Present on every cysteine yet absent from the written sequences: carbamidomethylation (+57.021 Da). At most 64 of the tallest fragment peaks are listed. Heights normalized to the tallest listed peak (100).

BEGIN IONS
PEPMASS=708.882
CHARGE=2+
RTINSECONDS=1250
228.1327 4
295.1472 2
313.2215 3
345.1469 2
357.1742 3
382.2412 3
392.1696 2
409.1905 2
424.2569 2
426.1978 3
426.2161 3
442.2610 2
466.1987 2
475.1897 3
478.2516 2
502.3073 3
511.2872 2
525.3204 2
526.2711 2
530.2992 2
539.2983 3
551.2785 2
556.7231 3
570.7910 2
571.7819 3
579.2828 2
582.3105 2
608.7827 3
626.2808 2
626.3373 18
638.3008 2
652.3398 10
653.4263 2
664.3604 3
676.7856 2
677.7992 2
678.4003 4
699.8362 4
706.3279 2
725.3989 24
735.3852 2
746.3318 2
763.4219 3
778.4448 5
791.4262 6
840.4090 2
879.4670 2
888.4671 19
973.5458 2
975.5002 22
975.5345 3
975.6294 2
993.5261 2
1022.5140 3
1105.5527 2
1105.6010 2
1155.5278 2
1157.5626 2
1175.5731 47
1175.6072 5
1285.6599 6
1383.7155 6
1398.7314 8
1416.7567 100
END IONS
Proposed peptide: LKAESYVSINHR
Match confidence: 99%
PTMs: none | Molecular formula: C62H101N19O19 | Theoretical neutral mass: 1415.7521 Da | Explained intensity: 71% | Bond coverage: 10 of 11 | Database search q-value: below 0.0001 | Measured neutral mass: 1415.749 Da | Residues the ladder does not order: H11-R12
Assignments: 228.1327 [internal IN] | 295.1472 [y2-NH3] | 313.2215 [b3] | 409.1905 [y3-NH3] | 424.2569 [b4-H2O] | 426.2161 [y3] | 442.2610 [b4] | 511.2872 [b5-H2O] | 539.2983 [y4] | 579.2828 [y10-H2O++] | 626.3373 [y5] | 652.3398 [y11++] | 725.3989 [y6] | 791.4262 [b7] | 888.4671 [y7] | 973.5458 [b9-H2O] | 975.5002 [y8] | 1105.6010 [b10] | 1157.5626 [y10-H2O] | 1175.5731 [y10] | 1285.6599 [y11-H2O] | 1416.7567 [parent]

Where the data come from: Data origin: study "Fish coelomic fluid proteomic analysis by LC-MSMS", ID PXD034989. The peptides come from proteins digested with trypsin. For these measurements the instrument was timsTOF Pro.